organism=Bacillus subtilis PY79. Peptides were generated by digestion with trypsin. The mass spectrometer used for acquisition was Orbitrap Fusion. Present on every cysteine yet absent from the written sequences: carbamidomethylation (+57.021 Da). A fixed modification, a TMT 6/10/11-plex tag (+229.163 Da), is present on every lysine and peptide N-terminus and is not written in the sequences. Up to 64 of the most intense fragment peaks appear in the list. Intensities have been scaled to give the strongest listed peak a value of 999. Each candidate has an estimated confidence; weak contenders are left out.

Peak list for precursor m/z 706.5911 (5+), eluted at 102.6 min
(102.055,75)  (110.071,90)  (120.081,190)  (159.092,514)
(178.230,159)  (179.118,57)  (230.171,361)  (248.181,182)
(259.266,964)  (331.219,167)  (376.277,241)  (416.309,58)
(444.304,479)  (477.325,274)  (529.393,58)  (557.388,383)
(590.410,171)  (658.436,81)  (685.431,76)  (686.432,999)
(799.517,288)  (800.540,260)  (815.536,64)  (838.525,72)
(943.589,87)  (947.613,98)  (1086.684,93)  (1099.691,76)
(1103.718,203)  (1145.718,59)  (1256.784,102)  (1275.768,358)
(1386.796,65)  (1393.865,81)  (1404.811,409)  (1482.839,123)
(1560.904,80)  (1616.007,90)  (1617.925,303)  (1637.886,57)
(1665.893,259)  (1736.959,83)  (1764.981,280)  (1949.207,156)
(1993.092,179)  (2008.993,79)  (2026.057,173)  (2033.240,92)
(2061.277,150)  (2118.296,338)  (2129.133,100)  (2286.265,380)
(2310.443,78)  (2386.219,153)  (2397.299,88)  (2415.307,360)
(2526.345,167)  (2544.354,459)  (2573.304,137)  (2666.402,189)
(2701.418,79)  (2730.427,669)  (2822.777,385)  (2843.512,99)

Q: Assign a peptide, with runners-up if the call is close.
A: TLIELWEEHREVFGGVEGDRFPLLTK
Match confidence: very high, 99%

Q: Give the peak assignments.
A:
| m/z | ion |
|---|---|
| 102.055 | imm(E) |
| 110.071 | imm(H) |
| 120.081 | imm(F) |
| 159.092 | imm(W) |
| 230.171 | whole tag |
| 331.219 | b1 |
| 376.277 | y1 |
| 416.309 | a2 |
| 444.304 | b2 |
| 477.325 | y2 |
| 529.393 | a3 |
| 557.388 | b3 |
| 590.410 | y3 |
| 658.436 | a4 |
| 686.432 | b4 |
| 799.517 | b5 |
| 800.540 | y5 |
| 947.613 | y6 |
| 1086.684 | y7-NH3 |
| 1103.718 | y7 |
| 1275.768 | y9 |
| 1386.796 | y10-H2O |
| 1404.811 | y10 |
| 1560.904 | y12 |
| 1617.925 | y13 |
| 1637.886 | a11 |
| 1665.893 | b11 |
| 1764.981 | prec²⁺ |
| 1993.092 | y16 |
| 2026.057 | b15 |
| 2286.265 | y18 |
| 2397.299 | y19-H2O |
| 2415.307 | y19 |
| 2526.345 | y20-H2O |
| 2544.354 | y20 |
| 2730.427 | y21 |
| 2843.512 | y22 |

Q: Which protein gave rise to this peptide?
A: Putative mannose-6-phosphate isomerase YvyI (yvyI, P39841), residues 60 to 85.

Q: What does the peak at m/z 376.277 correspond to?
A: The identity of the m/z 376.277 peak is y1: the last residue (K), charge 1+.

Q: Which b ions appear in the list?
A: b1, b2, b3, b4, b5, b11 and b15.